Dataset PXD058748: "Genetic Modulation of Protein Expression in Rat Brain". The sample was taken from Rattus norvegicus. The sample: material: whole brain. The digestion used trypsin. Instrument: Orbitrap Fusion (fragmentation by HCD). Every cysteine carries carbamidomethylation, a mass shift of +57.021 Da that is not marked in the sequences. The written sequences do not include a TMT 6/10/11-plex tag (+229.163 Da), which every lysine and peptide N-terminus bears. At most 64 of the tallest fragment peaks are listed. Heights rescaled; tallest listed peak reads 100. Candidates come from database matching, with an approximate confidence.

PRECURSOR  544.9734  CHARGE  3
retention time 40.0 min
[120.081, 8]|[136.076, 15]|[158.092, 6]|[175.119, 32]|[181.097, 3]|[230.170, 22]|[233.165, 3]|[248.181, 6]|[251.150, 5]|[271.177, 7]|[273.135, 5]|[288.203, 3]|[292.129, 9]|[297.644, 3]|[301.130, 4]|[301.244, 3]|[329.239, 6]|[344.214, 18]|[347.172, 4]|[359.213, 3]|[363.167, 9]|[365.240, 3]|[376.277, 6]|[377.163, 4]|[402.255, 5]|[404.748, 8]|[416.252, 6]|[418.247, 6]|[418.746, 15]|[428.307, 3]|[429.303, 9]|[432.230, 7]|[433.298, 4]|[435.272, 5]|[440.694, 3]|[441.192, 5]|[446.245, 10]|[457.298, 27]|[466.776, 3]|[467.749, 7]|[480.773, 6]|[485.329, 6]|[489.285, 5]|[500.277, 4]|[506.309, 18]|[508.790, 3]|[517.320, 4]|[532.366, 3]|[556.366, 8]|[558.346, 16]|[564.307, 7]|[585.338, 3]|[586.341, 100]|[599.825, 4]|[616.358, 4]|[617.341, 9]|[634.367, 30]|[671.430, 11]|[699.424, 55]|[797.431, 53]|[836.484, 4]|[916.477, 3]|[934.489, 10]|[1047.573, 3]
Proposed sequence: NLELHYQAFLR (0.99)
Molecular formula: C73[13C]4H118N19[15N]O19 | Monoisotopic mass: 1631.8987 Da | Error: -0.2 ppm | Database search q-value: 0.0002 | Observed mass: 1631.898 Da | Stretches of unproven order: none
What each peak is:
[120.081, 8] imm F|[136.076, 15] imm Y|[158.092, 6] y1-NH3|[175.119, 32] y1|[181.097, 3] unassigned|[230.170, 22] tag ion|[233.165, 3] unassigned|[248.181, 6] unassigned|[251.150, 5] internal LH|[271.177, 7] y2-NH3|[273.135, 5] internal HY-CO|[288.203, 3] y2|[292.129, 9] internal YQ|[297.644, 3] unassigned|[301.130, 4] internal HY|[301.244, 3] unassigned|[329.239, 6] unassigned|[344.214, 18] b1|[347.172, 4] internal QAF|[359.213, 3] unassigned|[363.167, 9] internal YQA|[365.240, 3] unassigned|[376.277, 6] unassigned|[377.163, 4] unassigned|[402.255, 5] unassigned|[404.748, 8] unassigned|[416.252, 6] unassigned|[418.247, 6] y3-NH3|[418.746, 15] b5^2|[428.307, 3] unassigned|[429.303, 9] a2|[432.230, 7] unassigned|[433.298, 4] unassigned|[435.272, 5] y3|[440.694, 3] unassigned|[441.192, 5] unassigned|[446.245, 10] unassigned|[457.298, 27] b2|[466.776, 3] unassigned|[467.749, 7] y7^2|[480.773, 6] unassigned|[485.329, 6] unassigned|[489.285, 5] y4-NH3|[500.277, 4] b6^2|[506.309, 18] y4|[508.790, 3] unassigned|[517.320, 4] unassigned|[532.366, 3] unassigned|[556.366, 8] unassigned|[558.346, 16] a3|[564.307, 7] b7^2|[585.338, 3] unassigned|[586.341, 100] b3|[599.825, 4] b8^2|[616.358, 4] unassigned|[617.341, 9] y5-NH3|[634.367, 30] y5|[671.430, 11] a4|[699.424, 55] b4|[797.431, 53] y6|[836.484, 4] b5|[916.477, 3] unassigned|[934.489, 10] y7|[1047.573, 3] y8